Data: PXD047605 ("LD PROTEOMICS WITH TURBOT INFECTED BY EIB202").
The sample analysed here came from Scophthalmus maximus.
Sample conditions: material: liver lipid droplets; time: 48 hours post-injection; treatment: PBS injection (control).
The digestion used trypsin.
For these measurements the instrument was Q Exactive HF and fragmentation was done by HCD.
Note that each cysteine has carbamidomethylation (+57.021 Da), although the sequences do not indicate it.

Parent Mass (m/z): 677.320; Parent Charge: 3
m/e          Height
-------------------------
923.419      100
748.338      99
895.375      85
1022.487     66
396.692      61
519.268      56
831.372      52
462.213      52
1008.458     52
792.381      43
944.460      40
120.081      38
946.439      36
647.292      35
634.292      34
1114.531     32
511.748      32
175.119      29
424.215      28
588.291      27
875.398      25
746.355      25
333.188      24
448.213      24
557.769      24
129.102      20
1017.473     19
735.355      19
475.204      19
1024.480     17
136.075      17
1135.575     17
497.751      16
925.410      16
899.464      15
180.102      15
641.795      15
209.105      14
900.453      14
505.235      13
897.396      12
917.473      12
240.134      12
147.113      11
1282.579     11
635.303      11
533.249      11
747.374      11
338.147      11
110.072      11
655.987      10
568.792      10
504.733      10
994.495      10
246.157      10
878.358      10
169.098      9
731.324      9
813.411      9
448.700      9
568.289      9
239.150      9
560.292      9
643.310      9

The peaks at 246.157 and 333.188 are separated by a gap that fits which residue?
The observed gap, 87.031, agrees with the residue mass of serine (S), 87.032.

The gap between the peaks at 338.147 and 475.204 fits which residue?
Peak-to-peak difference 137.057; matches histidine (H), residue mass 137.059.

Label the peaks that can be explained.
m/z 110.072: imm. H
m/z 120.081: imm. F
m/z 175.119: y1
m/z 209.105: b2
m/z 246.157: y2
m/z 333.188: y3
m/z 338.147: b3
m/z 396.692: b7(2+)
m/z 462.213: b8(2+)
m/z 475.204: b4
m/z 504.733: y8(2+)
m/z 511.748: b9(2+)
m/z 519.268: y4
m/z 560.292: a5
m/z 568.289: b10(2+)
m/z 568.792: b10(2+) iso1
m/z 588.291: b5
m/z 634.292: y5
m/z 655.987: parent-CH4SO(3+)
m/z 735.355: b6
m/z 748.338: y6
m/z 792.381: b7
m/z 831.372: y7-CH4SO
m/z 878.358: y7-NH3
m/z 895.375: y7
m/z 923.419: b8
m/z 944.460: y8-CH4SO
m/z 994.495: a9
m/z 1008.458: y8
m/z 1022.487: b9
m/z 1135.575: b10

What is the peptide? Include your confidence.
AHEHIFGMVLM[+15.9949]NDWSAR (99%)

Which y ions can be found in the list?
y1, y2, y3, y4, y5, y6, y7 and y8.